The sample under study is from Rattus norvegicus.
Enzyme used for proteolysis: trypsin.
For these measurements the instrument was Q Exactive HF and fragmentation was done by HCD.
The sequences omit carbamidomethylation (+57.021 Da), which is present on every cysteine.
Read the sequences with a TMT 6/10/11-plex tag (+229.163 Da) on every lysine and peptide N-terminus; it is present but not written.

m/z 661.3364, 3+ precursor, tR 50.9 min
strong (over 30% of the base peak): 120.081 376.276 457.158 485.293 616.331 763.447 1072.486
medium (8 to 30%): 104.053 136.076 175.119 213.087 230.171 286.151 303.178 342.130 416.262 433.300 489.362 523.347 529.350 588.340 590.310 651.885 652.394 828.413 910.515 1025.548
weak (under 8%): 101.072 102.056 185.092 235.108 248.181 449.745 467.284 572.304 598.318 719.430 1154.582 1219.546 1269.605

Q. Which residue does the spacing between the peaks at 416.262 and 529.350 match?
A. Gap 113.088: leucine or isoleucine (L/I), residue mass 113.084.

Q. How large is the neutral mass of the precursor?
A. 1980.987 Da, from (m/z − 1.00728) × 3.

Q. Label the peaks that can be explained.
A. 175.119 y1; 303.178 y2; 416.262 y3; 529.350 y4; 763.447 y6; 910.515 y7; 1025.548 y8; 1154.582 y9; 1269.605 y10; 485.293 b3; 616.331 b4; 828.413 b6; 1072.486 b8; 1219.546 b9; 286.151 y2-NH3; 467.284 b3-H2O; 598.318 b4-H2O; 588.340 a4; 185.092 PD-CO internal; 213.087 PD internal; 235.108 FS internal; 342.130 PDE internal; 457.158 PDED internal; 101.072 imm(Q); 102.056 imm(E); 104.053 imm(M); 120.081 imm(F); 230.171 tag ion

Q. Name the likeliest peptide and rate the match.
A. GPTMPDEDFFSLIQR
Assignment confidence: 0.99

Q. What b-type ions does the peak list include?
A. b3, b4, b6, b8 and b9.

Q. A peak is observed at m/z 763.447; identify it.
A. The peak at m/z 763.447 is y6: the last 6 residues (FSLIQR), charge 1+.

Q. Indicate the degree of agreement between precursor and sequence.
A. The calculated m/z comes out at 661.3345, for an error of +2.8 ppm.